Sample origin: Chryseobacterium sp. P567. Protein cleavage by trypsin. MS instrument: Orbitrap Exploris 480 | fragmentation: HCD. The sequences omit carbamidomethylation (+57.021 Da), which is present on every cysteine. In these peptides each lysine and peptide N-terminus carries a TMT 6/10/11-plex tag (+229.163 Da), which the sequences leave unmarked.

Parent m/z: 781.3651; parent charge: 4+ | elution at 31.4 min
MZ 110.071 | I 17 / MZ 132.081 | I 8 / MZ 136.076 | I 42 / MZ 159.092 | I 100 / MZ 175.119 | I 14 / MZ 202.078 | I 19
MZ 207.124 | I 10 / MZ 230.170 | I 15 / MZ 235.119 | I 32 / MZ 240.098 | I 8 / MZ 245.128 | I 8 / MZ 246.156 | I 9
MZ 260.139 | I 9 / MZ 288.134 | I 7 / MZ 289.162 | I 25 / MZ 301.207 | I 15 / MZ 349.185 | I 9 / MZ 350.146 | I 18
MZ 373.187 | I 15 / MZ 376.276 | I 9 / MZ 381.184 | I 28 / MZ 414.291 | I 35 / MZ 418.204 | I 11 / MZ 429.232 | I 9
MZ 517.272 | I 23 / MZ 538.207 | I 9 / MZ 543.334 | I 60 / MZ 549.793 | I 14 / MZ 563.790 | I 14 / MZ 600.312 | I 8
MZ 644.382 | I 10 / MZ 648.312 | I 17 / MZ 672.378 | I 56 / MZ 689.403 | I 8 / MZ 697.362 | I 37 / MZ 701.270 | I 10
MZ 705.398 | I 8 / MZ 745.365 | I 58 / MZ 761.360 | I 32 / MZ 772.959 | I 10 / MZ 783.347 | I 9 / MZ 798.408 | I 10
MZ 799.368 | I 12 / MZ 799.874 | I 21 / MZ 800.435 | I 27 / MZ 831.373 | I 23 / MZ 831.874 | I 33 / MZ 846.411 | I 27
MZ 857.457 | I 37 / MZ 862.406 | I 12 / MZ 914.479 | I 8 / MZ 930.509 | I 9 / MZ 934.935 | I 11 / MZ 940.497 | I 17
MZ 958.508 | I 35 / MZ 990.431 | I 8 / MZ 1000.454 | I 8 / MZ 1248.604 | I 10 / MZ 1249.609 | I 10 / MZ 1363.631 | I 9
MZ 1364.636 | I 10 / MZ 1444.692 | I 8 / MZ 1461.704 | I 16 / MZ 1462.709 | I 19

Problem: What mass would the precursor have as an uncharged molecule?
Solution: 3121.431 Da [(m/z − 1.00728) × 4].

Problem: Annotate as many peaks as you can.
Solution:
175.119  y1
289.162  y2
418.204  y3
517.272  y4
648.312  y5
745.365  y6
373.187  y6 2+
846.411  y7
831.373  y14 2+
301.207  b1
414.291  b2
543.334  b3
672.378  b4
800.435  b5
857.457  b6
958.508  b7
1461.704  b11
1248.604  y11-CH4SO
1363.631  y12-CH4SO
940.497  b7-H2O
644.382  a4
930.509  a7
207.124  PH-CO internal
235.119  PH internal
260.139  TW-CO internal
288.134  TW internal
350.146  DPH internal
110.071  Imm-H
136.076  Imm-Y
159.092  Imm-W
230.170  tag ion
831.874  y14 2+ isotope
1249.609  y11-CH4SO isotope
1364.636  y12-CH4SO isotope
1462.709  b11 isotope

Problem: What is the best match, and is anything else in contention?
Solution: ALEEQGTWTTDPHDGM[+15.9949]YVTPMVENR (confidence 98%)

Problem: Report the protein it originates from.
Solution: DUF3109 family protein (EU348_05565, A0A411DJZ9, Chryseobacterium indologenes), residues 65 to 89.

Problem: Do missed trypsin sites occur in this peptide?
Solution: Count: 0.